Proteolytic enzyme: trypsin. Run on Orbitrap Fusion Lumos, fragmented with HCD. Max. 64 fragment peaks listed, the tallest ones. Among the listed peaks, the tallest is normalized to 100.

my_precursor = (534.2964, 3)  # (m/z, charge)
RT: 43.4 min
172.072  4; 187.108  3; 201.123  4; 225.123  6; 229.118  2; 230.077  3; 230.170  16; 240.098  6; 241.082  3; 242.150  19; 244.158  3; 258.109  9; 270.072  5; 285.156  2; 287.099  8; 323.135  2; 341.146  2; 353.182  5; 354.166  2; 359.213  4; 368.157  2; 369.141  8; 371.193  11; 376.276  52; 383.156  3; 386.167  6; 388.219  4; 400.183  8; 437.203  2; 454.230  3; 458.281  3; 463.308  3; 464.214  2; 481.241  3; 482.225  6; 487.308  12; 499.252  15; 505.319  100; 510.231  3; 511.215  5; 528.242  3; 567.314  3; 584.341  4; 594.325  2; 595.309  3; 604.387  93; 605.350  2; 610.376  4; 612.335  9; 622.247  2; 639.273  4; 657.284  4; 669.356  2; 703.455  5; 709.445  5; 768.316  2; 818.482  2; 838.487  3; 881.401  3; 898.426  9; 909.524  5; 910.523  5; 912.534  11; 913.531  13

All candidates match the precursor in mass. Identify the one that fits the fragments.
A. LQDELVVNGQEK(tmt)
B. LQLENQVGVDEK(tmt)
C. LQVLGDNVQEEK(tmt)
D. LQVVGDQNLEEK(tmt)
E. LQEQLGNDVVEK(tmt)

Choose E, LQEQLGNDVVEK(tmt).

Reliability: firm
Peaks accounted for: y2 505.319; y3 604.387; y1 376.276; b2 242.150; whole tag 230.170; b4 499.252; y2-H2O 487.308; b3 371.193; b8 898.426; b5 612.335; internal QE 258.109; internal GND 287.099; internal LGND 400.183; b4-NH3 482.225; b2-NH3 225.123; internal QEQ 386.167; internal QE-H2O 240.098; b3-H2O 353.182; y4 703.455; internal GN 172.072; a5 584.341; internal VE-CO 201.123; y2-H2O++ 244.158; internal ND 230.077; b8-NH3 881.401; b4-H2O 481.241; b5-NH3 595.309; b6 669.356; internal LGN 285.156; internal QEQ-H2O 368.157; y5 818.482; b3-NH3 354.166; b5-H2O 594.325; internal VE 229.118